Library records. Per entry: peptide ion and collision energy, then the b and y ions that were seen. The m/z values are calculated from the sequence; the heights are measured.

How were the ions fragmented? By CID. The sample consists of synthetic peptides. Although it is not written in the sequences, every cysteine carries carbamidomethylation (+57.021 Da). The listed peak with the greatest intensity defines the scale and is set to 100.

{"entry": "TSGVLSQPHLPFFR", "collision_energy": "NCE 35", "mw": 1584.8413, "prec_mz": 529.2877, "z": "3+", "peaks": [[161.597, 2, "y2++"], [189.087, 5, "b2"], [246.108, 2, "b3"], [345.177, 7, "b4"], [457.256, 5, "y7++"], [458.261, 4, "b5"], [510.777, 1, "b10++"], [564.801, 22, "y9++"], [566.309, 4, "y4"], [621.343, 31, "y10++"], [670.877, 5, "y11++"], [699.388, 100, "y12++"], [742.904, 7, "y13++"], [913.504, 1, "y7"]]}

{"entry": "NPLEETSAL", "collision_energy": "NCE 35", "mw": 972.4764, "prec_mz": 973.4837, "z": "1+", "peaks": [[325.187, 4, "b3"], [454.230, 16, "b4"], [583.272, 26, "b5"], [649.304, 12, "y6"], [684.320, 47, "b6"], [762.388, 5, "y7"], [771.352, 28, "b7"], [842.389, 100, "b8"], [859.441, 16, "y8"]]}

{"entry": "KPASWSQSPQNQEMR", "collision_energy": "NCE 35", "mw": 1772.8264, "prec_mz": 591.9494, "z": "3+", "peaks": [[175.119, 1, "y1"], [226.155, 2, "b2"], [297.192, 1, "b3"], [306.159, 9, "y2"], [339.155, 3, "y5++"], [384.224, 4, "b4"], [393.201, 3, "b7++"], [403.185, 1, "y6++"], [435.202, 9, "y3"], [436.717, 8, "b8++"], [451.711, 100, "y7++"], [485.243, 3, "b9++"], [495.227, 24, "y8++"], [549.272, 9, "b10++"], [559.256, 3, "y9++"], [563.261, 12, "y4"], [570.303, 10, "b5"], [602.772, 2, "y10++"], [606.294, 3, "b11++"], [657.336, 9, "b6"], [670.323, 7, "b12++"], [677.304, 20, "y5"], [695.812, 3, "y11++"], [734.844, 7, "b13++"], [739.328, 2, "y12++"], [774.847, 2, "y13++"], [785.394, 14, "b7"], [800.365, 4, "b14++"], [805.362, 6, "y6"], [823.373, 3, "y14++"], [872.426, 38, "b8"], [902.415, 34, "y7"], [969.479, 2, "b9"], [989.447, 7, "y8"], [1097.537, 2, "b10"]]}

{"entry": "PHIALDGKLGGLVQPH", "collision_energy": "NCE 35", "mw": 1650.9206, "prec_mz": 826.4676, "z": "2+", "peaks": [[235.119, 15, "b2"], [253.130, 31, "y2"], [348.203, 6, "b3"], [381.188, 4, "y3"], [410.737, 3, "y8++"], [416.737, 6, "b8++"], [419.240, 9, "b4"], [473.279, 2, "b9++"], [480.257, 7, "y4"], [503.296, 3, "y10++"], [532.324, 21, "b5"], [560.809, 3, "y11++"], [586.843, 6, "b12++"], [593.341, 11, "y5"], [617.351, 11, "y12++"], [636.377, 9, "b13++"], [647.351, 41, "b6"], [650.362, 24, "y6"], [652.870, 12, "y13++"], [700.406, 27, "b14++"], [704.373, 14, "b7"], [707.383, 32, "y7"], [709.412, 19, "y14++"], [748.933, 48, "b15++"], [777.941, 44, "y15++"], [820.468, 2, "y8"], [832.468, 5, "b8"], [945.552, 29, "b9"], [948.562, 20, "y9"], [1002.573, 23, "b10"], [1005.584, 59, "y10"], [1059.595, 12, "b11"], [1120.611, 36, "y11"], [1172.679, 21, "b12"], [1233.695, 16, "y12"], [1271.747, 53, "b13"], [1304.732, 40, "y13"], [1399.806, 100, "b14"], [1417.816, 19, "y14"], [1496.858, 25, "b15"]]}

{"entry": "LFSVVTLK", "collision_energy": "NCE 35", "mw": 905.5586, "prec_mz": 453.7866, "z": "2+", "peaks": [[260.197, 2, "y2"], [261.160, 48, "b2"], [348.192, 4, "b3"], [361.245, 4, "y3"], [397.245, 3, "y7++"], [460.313, 7, "y4"], [546.329, 1, "b5"], [559.381, 6, "y5"], [646.413, 100, "y6"], [647.376, 36, "b6"], [793.482, 8, "y7"]]}

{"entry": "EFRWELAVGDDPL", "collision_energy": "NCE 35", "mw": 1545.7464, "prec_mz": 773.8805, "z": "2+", "peaks": [[229.155, 15, "y2"], [277.118, 2, "b2"], [344.182, 8, "y3"], [431.216, 9, "b6++"], [433.219, 5, "b3"], [459.209, 3, "y4"], [466.735, 2, "b7++"], [516.230, 32, "y5"], [544.780, 4, "b9++"], [602.293, 3, "b10++"], [615.298, 40, "y6"], [619.299, 5, "b4"], [635.825, 7, "y11++"], [659.807, 6, "b11++"], [686.336, 23, "y7"], [708.333, 10, "b12++"], [709.359, 9, "y12++"], [748.341, 13, "b5"], [799.420, 11, "y8"], [861.425, 18, "b6"], [928.462, 3, "y9"], [932.462, 40, "b7"], [1031.531, 100, "b8"], [1088.552, 3, "b9"], [1114.542, 7, "y10"], [1203.579, 8, "b10"], [1270.643, 4, "y11"], [1318.606, 35, "b11"]]}

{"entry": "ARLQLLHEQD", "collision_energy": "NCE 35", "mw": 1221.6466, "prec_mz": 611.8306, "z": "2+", "peaks": [[228.146, 2, "b2"], [262.103, 6, "y2"], [291.690, 1, "b5++"], [341.230, 2, "b3"], [377.690, 3, "y6++"], [391.146, 4, "y3"], [416.761, 17, "b7++"], [441.719, 1, "y7++"], [469.288, 9, "b4"], [481.283, 47, "b8++"], [498.261, 3, "y8++"], [528.205, 29, "y4"], [545.312, 100, "b9++"], [576.312, 4, "y9++"], [582.372, 18, "b5"], [641.289, 10, "y5"], [695.456, 49, "b6"], [754.373, 5, "y6"], [832.515, 44, "b7"], [961.558, 25, "b8"], [995.516, 3, "y8"]]}